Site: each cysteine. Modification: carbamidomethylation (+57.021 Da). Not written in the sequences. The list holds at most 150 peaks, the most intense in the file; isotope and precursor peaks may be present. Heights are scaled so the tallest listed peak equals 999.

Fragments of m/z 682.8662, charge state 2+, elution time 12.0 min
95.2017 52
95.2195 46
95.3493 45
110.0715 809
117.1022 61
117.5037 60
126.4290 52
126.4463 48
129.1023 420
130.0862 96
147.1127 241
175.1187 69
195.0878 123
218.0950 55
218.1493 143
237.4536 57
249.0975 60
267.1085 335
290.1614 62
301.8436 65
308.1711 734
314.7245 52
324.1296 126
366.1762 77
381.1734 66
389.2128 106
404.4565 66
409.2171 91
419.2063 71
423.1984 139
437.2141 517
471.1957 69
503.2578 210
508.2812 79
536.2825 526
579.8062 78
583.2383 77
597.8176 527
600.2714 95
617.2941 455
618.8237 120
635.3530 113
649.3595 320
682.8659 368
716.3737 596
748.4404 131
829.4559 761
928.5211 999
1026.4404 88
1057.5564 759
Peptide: LGHEVLVNNGNAK [99%]
Chemical formula: C58H97N19O19
Precursor mass error: -2.2 ppm
Cleavages seen: 10 of 12
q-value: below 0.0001
Protein match: Nucleotide exchange factor Fes1 domain-containing protein (SMACR_04417, A0A8S8ZNA8)
Protein positions: 209-221
Order taken from the database: L1-G2, G10-N11
Identified fragments:
Imm-H: 110.07
y1-H2O: 129.10
y1-NH3: 130.09
y1: 147.11
internal GH: 195.09
y2: 218.15
internal HE-H2O: 249.10
internal HE: 267.11
b3-H2O: 290.16
b3: 308.17
internal GHE: 324.13
internal HEV: 366.18
y4: 389.21
a4: 409.22
b4-H2O: 419.21
internal GHEV: 423.20
b4: 437.21
y5: 503.26
b5: 536.28
y11²⁺: 597.82
y6-NH3: 600.27
y6: 617.29
b6: 649.36
prec²⁺: 682.87
y7: 716.37
b7: 748.44
y8: 829.46
y9: 928.52
y10: 1057.56

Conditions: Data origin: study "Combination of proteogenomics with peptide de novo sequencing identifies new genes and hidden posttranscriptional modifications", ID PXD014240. The sample originates from Sordaria macrospora. Conditions of this sample: strain: R19027 (wild type); genotype: wild type; genome: PRJNA391581; material: mycelium; time: 7 days; medium: BMM liquid medium; method: trypsin digestion, pH 8. Enzyme: trypsin.